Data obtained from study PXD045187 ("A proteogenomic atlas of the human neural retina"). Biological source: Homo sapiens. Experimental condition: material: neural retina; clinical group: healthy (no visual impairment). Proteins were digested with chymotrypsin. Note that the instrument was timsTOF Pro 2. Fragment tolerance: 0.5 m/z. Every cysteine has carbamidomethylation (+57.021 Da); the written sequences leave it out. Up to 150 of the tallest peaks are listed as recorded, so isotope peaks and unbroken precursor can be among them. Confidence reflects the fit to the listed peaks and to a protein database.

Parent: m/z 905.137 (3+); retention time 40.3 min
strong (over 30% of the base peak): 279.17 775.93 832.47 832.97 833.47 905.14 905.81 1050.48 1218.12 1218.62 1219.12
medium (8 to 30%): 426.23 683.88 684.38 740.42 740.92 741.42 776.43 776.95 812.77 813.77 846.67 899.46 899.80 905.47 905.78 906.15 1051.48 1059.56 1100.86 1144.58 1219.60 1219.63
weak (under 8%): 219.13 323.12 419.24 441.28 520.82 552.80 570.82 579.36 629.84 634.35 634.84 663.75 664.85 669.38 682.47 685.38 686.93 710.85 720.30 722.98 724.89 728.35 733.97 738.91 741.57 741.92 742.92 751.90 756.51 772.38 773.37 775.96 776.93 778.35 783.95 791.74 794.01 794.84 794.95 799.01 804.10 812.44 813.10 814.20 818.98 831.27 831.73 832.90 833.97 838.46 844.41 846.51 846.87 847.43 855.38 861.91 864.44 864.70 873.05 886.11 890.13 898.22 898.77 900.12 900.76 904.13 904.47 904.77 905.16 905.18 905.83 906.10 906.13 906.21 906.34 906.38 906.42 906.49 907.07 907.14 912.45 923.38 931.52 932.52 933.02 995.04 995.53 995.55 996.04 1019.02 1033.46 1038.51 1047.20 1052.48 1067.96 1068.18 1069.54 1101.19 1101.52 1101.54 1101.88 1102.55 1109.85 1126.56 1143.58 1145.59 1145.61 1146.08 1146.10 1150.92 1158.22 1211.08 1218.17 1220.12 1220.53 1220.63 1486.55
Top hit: VRSVHPYEVAEVIALPVEQGNFPY, 0.90
Modified residues: none; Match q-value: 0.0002; Protein: Protein CutA (CUTA, O60888); Taxon: Homo sapiens; Measured neutral mass: 2712.389 Da; Order taken from the database: V1-V12, P16-Q19, G20-N21, P23-Y24
Interpreted peaks:
  279.17 y2
  426.23 y3
  683.88 b12^2
  740.42 b13^2
  775.93 b14^2
  812.77 b22^3
  832.47 b15^2
  899.46 parent-18^3
  1050.48 y9
  1051.48 y9+i
  1059.56 b19^2
  1144.58 b21^2
  1218.62 b22^2